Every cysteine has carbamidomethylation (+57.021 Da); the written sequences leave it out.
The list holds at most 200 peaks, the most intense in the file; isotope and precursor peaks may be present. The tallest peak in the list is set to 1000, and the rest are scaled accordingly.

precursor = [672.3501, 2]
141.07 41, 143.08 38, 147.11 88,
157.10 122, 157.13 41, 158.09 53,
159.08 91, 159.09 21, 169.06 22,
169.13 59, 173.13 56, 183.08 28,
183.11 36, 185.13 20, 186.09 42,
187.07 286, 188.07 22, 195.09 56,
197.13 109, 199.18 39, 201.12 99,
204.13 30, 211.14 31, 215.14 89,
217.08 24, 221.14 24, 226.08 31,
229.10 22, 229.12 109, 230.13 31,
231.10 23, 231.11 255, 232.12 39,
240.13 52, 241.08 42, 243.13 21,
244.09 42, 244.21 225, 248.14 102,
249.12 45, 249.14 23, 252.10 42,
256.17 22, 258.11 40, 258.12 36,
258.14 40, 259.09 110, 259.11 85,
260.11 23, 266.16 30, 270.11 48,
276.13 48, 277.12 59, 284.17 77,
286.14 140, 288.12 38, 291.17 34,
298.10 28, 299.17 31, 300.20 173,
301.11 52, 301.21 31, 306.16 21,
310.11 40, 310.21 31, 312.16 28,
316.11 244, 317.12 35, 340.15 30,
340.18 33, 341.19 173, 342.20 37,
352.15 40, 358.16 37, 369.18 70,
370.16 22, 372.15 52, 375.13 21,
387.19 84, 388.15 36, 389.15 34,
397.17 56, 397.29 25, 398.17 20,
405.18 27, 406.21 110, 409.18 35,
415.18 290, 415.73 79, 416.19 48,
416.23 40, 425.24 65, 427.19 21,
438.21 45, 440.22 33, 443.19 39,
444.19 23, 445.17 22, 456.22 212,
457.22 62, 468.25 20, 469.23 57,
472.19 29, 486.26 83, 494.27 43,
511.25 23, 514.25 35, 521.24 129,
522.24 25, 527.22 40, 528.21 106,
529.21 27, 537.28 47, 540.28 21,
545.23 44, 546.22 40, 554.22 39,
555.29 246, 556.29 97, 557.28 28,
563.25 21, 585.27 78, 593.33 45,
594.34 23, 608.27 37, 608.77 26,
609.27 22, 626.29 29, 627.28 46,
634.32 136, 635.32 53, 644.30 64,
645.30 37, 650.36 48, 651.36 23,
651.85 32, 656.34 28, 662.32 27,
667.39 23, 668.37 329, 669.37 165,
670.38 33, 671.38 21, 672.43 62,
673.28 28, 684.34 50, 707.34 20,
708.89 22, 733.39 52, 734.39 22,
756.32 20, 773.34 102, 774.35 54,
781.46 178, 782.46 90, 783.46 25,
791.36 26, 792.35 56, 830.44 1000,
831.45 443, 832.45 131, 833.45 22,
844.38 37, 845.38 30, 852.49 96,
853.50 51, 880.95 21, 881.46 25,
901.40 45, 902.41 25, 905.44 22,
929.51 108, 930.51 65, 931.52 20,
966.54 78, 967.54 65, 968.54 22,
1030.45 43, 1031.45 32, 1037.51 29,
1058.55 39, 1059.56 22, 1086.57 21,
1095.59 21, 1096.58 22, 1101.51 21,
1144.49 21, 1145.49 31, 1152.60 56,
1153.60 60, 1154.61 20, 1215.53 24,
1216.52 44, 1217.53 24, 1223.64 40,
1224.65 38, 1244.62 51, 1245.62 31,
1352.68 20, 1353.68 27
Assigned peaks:
147.11 y1
157.10 b2
258.14 a3
286.14 b3
298.10 internal-GEE-H2O
310.21 internal-PVI
316.11 internal-GEE
317.12 internal-GEE isotope
340.15 internal-EEV-H2O
358.16 internal-EEV
375.13 internal-DCV
387.19 a4
389.15 internal-IDC
397.17 b4-H2O
406.21 y3
415.18 b4
415.73 y7(2+)
416.19 b4 isotope
416.23 y7(2+) isotope
425.24 internal-EVPV
486.26 a5
514.25 b5
521.24 y4
522.24 y4 isotope
585.27 internal-PVIDC
634.32 y5
635.32 y5 isotope
684.34 internal-PVIDCV
733.39 y6
734.39 y6 isotope
830.44 y7
831.45 y7 isotope
832.45 y7 2nd isotope
833.45 y7 3rd isotope
929.51 y8
930.51 y8 isotope
931.52 y8 2nd isotope
1058.55 y9
1059.56 y9 isotope
1244.62 y11
1245.62 y11 isotope
First choice: VGEEVPVIDCVK 99%
PTMs: only the fixed ones
Formula: C58H98N14O20S
Explained intensity: 34%
Cleavages seen: 10 of 11
Observed mass: 1342.686 Da
Order not shown by the fragments: C10-V11

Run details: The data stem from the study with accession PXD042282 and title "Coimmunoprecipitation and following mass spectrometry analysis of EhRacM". The sample analysed here came from Entamoeba histolytica HM-1:IMSS. Experimental condition: strain: HM-1:IMSS; material: trophozoites; genotype: empty vector (pEhEx-HA mock); treatment: DSP crosslinking; medium: BIS medium; extract: anti-HA co-immunoprecipitation eluate. Digestion of the proteins employed trypsin. The mass spectrometer used for acquisition was Orbitrap Fusion Lumos.